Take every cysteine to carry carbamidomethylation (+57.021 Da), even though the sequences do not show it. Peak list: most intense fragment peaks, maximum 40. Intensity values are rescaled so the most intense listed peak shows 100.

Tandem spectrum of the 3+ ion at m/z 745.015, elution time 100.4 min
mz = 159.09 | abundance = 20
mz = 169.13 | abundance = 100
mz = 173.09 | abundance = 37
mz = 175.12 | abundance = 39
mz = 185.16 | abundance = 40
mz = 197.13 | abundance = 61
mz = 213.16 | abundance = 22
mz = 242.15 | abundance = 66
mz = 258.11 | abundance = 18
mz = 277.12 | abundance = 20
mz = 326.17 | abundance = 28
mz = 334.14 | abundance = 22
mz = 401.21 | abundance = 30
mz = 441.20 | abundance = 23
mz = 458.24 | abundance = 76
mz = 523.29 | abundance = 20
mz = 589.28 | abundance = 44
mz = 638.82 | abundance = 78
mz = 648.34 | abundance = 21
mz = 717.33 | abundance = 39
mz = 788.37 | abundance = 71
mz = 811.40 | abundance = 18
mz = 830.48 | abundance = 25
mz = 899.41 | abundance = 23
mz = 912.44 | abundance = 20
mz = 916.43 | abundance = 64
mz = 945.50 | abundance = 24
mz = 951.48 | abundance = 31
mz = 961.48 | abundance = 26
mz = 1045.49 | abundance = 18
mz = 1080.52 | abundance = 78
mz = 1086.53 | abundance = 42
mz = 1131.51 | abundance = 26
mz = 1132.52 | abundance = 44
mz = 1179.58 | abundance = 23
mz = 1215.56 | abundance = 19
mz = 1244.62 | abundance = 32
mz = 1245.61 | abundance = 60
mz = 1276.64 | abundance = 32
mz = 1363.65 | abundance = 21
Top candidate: DNQGASQAVFEGIQAQMGPER
Confidence in the match: good, 90%
PTMs: none; Backbone bonds with an ion: 9 of 20; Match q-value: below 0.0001; Source protein: Transcriptional regulator, MarR family (SPO3689, Q5LM75); Protein positions: 125-145; Observed mass: 2232.023 Da; Residues the ladder does not order: D1-F10, G12-I13, P19-E20
Annotation:
* 175.12 = y1
* 401.21 = y3
* 458.24 = y4
* 589.28 = y5
* 717.33 = y6
* 788.37 = y7
* 916.43 = y8
* 1086.53 = y10
* 1215.56 = y11
* 441.20 = y4-NH3
* 899.41 = y8-NH3
* 334.14 = int(FEG)
Likely co-fragmented peptide: VLPVEDAEISAFAK [z=2] - b2 213.16, y5 523.29, y9 951.48, y10 1080.52, y11 1179.58, y12 1276.64

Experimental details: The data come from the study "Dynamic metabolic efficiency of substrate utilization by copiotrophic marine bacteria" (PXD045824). Species listed for the study: Alteromonas macleodii and Ruegeria pomeroyi DSS-3. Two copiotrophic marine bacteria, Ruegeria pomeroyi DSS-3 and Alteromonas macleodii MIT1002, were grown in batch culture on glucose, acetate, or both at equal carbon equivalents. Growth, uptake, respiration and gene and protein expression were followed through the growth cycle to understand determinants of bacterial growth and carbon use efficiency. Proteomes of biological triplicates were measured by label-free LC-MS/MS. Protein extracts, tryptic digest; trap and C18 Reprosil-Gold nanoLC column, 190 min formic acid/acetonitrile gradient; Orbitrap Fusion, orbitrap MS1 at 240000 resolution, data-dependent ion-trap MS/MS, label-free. Digestion: trypsin. The data come from Orbitrap Fusion.